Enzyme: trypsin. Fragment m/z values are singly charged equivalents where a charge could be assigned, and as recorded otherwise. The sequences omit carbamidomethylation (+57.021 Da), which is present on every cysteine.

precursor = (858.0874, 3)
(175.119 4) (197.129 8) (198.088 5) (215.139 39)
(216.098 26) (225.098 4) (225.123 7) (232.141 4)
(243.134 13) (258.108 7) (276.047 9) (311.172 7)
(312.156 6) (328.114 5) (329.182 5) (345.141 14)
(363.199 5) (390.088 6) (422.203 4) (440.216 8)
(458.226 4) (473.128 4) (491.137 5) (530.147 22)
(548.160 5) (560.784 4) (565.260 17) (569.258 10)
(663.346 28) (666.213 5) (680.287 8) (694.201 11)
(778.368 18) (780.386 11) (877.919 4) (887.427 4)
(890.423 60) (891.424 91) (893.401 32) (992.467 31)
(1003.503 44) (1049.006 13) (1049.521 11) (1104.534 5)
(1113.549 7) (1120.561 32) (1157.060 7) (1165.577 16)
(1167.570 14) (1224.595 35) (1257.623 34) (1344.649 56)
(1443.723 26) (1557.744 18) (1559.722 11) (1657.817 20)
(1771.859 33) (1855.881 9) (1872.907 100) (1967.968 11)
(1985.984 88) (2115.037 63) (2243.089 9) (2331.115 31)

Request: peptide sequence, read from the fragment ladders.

A neutral mass of 2571.240 Da follows from the precursor at m/z 858.0874 with charge 3+.

y ladder (C-terminus first), start = water + proton (19.018):
y1 175.119: +156.101 = R
y2 232.141: +57.022 = G
y? 663.346: +431.205 = an unresolved gap
y? 778.368: +115.022 = D
y? 893.401: +115.033 = D
y? 992.467: +99.066 = V
y? 1120.561: +128.094 = K
y? 1257.623: +137.062 = H
y? 1344.649: +87.026 = S
y? 1443.723: +99.074 = V
y? 1657.817: +214.094 = a mass that would fit D + V
y? 1771.859: +114.042 = N
y? 1872.907: +101.048 = T
y? 1985.984: +113.077 = L/I
y? 2115.037: +129.053 = E
y? 2243.089: +128.052 = Q
Last y ion to whole peptide (MH+): 329.16 = an unresolved gap

b series, reading in from the N-terminus, initial value a proton (1.007):
b2 243.134: +242.127 = a mass that would fit E + L/I, or K + N
b4 458.226: +215.092 = a mass that would fit N + T, or Q + S

Between the cleavages of b 243.134 and y 2243.089, by the precursor mass: 87.03 = S

These singly charged ions give only part of the sequence: [242.127 Da]SQELTN[214.094 Da]VSHKVDD[431.205 Da]GR. Any L could be I.

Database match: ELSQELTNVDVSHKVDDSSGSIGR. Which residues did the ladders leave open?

The gap of 242.127 is EL, calculated 242.127.
The gap of 214.094 is VD, calculated 214.095.
The gap of 431.205 is SSGSI, calculated 431.202.
Its calculated mass is 2571.241 Da, and the precursor gives 2571.240.

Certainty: confident, 99%
Ion assignments: y1 at 175.119, SQ-H2O internal at 198.088, a2 at 215.139, SQ internal at 216.098, SH internal at 225.098, b2-H2O at 225.123, y2 at 232.141, b2 at 243.134, QE internal at 258.108, LSQ-H2O internal at 311.172, b3-H2O at 312.156, LSQ internal at 329.182, SQE internal at 345.141, b4-H2O at 440.216, b4 at 458.226, y11++ at 560.784, b5-H2O at 569.258, y7 at 663.346, y8 at 778.368, y17-NH3++ at 877.919, y9 at 893.401, y10 at 992.467, y20-H2O++ at 1049.006, y11 at 1120.561, y22-NH3++ at 1157.060, y22++ at 1165.577, y12 at 1257.623, y13 at 1344.649, y14 at 1443.723, y16 at 1657.817, y17 at 1771.859, y18-NH3 at 1855.881, y18 at 1872.907, y19-H2O at 1967.968, y19 at 1985.984, y20 at 2115.037, y21 at 2243.089